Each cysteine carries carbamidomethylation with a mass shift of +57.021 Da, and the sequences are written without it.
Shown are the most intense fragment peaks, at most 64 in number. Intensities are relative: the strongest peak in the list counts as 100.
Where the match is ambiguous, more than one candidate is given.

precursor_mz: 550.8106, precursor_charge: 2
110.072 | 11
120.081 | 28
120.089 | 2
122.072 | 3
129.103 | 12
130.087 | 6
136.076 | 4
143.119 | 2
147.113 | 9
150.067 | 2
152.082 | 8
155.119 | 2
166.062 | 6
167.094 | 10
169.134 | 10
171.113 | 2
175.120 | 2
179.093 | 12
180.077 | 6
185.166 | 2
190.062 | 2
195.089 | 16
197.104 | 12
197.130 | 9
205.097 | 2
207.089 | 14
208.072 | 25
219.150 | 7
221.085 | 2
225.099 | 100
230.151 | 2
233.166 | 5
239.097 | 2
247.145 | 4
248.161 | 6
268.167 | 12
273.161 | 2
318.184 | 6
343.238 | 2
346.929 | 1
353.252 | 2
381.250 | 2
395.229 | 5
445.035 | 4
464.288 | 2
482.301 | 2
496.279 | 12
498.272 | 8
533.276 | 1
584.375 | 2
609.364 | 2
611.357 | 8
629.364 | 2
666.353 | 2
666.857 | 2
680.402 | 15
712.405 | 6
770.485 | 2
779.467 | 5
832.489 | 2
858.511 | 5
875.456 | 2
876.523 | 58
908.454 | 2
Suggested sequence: SHPVALTFTK
Confidence in the match: 99%
Mass error: +3.7 ppm; Share of listed intensity explained: 66%; Backbone bonds with an ion: 8 of 9; Protein: E3 ubiquitin-protein ligase NHLRC1 (NHLRC1, Q6VVB1); Species: Homo sapiens; Neutral mass: 1099.607 Da
Labelled peaks:
110.072 | 11 <immonium H>
120.081 | 28 <immonium F>
120.089 | 2 <unassigned>
122.072 | 3 <unassigned>
129.103 | 12 <y1-18>
130.087 | 6 <y1-17>
136.076 | 4 <unassigned>
143.119 | 2 <VA-28 internal>
147.113 | 9 <y1>
150.067 | 2 <unassigned>
152.082 | 8 <unassigned>
155.119 | 2 <unassigned>
166.062 | 6 <unassigned>
167.094 | 10 <unassigned>
169.134 | 10 <PV-28 internal>
171.113 | 2 <VA internal>
175.120 | 2 <unassigned>
179.093 | 12 <unassigned>
180.077 | 6 <unassigned>
185.166 | 2 <unassigned>
190.062 | 2 <unassigned>
195.089 | 16 <unassigned>
197.104 | 12 <a2>
197.130 | 9 <PV internal>
205.097 | 2 <unassigned>
207.089 | 14 <b2-18>
208.072 | 25 <unassigned>
219.150 | 7 <unassigned>
221.085 | 2 <unassigned>
225.099 | 100 <b2>
230.151 | 2 <y2-18>
233.166 | 5 <unassigned>
239.097 | 2 <unassigned>
247.145 | 4 <unassigned>
248.161 | 6 <y2>
268.167 | 12 <PVA internal>
273.161 | 2 <unassigned>
318.184 | 6 <unassigned>
343.238 | 2 <unassigned>
346.929 | 1 <unassigned>
353.252 | 2 <unassigned>
381.250 | 2 <PVAL internal>
395.229 | 5 <y3>
445.035 | 4 <unassigned>
464.288 | 2 <unassigned>
482.301 | 2 <PVALT internal>
496.279 | 12 <y4>
498.272 | 8 <unassigned>
533.276 | 1 <unassigned>
584.375 | 2 <unassigned>
609.364 | 2 <y5>
611.357 | 8 <unassigned>
629.364 | 2 <PVALTF internal>
666.353 | 2 <unassigned>
666.857 | 2 <unassigned>
680.402 | 15 <y6>
712.405 | 6 <unassigned>
770.485 | 2 <unassigned>
779.467 | 5 <y7>
832.489 | 2 <unassigned>
858.511 | 5 <y8-18>
875.456 | 2 <unassigned>
876.523 | 58 <y8>
908.454 | 2 <unassigned>

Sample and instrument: Taxonomy: Homo sapiens. Fragmentation = HCD.